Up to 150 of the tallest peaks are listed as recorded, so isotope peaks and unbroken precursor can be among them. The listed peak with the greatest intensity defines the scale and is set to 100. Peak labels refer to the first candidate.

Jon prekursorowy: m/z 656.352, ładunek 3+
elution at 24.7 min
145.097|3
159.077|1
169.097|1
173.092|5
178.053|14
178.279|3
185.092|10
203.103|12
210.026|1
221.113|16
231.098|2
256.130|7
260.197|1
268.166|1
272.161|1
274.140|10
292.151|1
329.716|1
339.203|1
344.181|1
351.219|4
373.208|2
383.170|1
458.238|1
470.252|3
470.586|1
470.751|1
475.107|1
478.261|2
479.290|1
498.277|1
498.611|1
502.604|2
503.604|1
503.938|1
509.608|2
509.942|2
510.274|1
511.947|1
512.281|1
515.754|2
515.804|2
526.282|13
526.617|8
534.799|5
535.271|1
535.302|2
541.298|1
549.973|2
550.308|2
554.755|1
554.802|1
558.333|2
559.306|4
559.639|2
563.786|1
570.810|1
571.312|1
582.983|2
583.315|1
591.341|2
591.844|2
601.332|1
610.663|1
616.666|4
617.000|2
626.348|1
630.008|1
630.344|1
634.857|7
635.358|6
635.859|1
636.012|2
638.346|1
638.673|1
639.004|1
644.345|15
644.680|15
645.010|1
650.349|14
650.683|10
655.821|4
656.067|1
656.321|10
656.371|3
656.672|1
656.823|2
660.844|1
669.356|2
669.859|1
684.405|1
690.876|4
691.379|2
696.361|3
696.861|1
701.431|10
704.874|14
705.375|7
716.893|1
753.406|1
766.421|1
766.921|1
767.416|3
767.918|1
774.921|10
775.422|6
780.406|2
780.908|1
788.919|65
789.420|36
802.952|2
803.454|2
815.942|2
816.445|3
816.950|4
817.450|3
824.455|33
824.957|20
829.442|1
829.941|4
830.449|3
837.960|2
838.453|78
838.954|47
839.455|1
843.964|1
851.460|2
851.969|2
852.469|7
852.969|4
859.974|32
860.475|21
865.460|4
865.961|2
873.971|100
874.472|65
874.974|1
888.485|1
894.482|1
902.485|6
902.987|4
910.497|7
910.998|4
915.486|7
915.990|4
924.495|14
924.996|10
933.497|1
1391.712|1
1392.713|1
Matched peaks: -
Best match: unknown

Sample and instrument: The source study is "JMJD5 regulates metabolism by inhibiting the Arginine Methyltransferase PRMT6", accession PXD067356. Species in the dataset: Homo sapiens and Mus musculus. Experimental condition: genotype: JMJD5 catalytically dead mutant. Digestion of the proteins employed trypsin. The mass spectrometer used was Orbitrap Fusion Lumos, with HCD as the fragmentation method.